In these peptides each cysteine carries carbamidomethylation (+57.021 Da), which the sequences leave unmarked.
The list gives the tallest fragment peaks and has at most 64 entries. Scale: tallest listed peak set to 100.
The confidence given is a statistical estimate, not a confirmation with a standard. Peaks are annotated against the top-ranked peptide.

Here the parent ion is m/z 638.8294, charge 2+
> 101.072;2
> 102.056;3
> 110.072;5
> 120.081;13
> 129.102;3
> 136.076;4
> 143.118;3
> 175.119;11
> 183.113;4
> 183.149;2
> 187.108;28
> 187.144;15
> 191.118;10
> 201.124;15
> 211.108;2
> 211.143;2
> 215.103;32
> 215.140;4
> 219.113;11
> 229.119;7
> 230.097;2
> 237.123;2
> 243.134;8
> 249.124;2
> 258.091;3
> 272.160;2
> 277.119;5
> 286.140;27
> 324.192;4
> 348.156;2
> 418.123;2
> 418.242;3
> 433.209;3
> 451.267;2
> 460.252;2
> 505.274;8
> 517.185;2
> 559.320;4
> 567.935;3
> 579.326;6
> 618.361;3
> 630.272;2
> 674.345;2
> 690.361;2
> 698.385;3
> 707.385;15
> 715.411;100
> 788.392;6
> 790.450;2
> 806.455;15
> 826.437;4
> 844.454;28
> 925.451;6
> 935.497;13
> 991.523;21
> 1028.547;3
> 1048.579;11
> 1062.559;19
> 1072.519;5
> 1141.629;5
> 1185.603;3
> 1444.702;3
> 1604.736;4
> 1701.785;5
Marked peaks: 715.411 = y7, 215.103 = b2, 187.108 = a2, 844.454 = y8, 286.140 = b3, 991.523 = y9, 1062.559 = y10, 201.124 = internal-LS, 120.081 = imm(F), 175.119 = y1, 219.113 = internal-AF, 191.118 = internal-AF-CO, 505.274 = y5, 277.119 = internal-FE, 826.437 = y8-H2O, 183.113 = internal-LS-H2O, 433.209 = b4, 618.361 = y6, 102.056 = imm(E), 418.242 = y4, 698.385 = y7-NH3, 348.156 = internal-AFE, 183.149 = internal-PL-CO, 272.160 = internal-LSA, 249.124 = internal-FE-CO, 211.143 = internal-PL
Proposed peptide: DVAFEPLSAATR (99%)
Calculated mass: 1275.6459 Da
Precursor mass error: -1.3 ppm
Matched intensity: 66%
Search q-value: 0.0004
From protein: Protein transport protein Sec13, putative (Tb10.61.2630, Q388I4)

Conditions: Sample source (organism): Trypanosoma brucei. Sample details: material: cells; time: bloodstream form. enzyme=trypsin. MS used: Q Exactive. Multiply charged fragments may be listed at their singly charged m/z, since the data were charge-deconvoluted.